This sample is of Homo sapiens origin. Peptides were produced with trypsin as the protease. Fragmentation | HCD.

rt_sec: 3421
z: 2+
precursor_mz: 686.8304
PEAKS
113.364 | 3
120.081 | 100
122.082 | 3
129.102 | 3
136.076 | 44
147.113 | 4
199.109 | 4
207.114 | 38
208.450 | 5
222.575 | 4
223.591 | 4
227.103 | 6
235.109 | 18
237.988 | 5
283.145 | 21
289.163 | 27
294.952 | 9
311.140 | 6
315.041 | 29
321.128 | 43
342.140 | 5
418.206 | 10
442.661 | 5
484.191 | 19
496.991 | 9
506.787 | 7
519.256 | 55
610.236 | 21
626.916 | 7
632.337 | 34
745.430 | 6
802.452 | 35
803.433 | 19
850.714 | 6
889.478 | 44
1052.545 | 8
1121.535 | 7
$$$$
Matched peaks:
* 120.08 = immonium F
* 136.08 = immonium Y
* 283.15 = internal FY-CO
* 289.16 = y(3)
* 311.14 = internal FY
* 321.13 = b(2)
* 418.21 = y(4)
* 484.19 = b(3)
* 519.26 = y(5)
* 610.24 = b(5)-H2O
* 632.34 = y(6)
* 745.43 = y(7)
* 802.45 = y(8)
* 889.48 = y(9)
* 1052.55 = y(10)
Potential peptides:
1. [+42.0106]-MFYSGLLTEGGR - highly likely
Modified residues: acetylation on the N-terminus; Molecular formula: C61H93N15O19S; Calculated monoisotopic mass: 1371.6493 Da; Error: -2.2 ppm; Bonds covered: 8 of 11; Source protein: Nuclear receptor-interacting protein 3 (NRIP3, Q9NQ35); Location: 1-12; Measured neutral mass: 1371.646 Da; Stretches of unproven order: M1-F2, G10-R12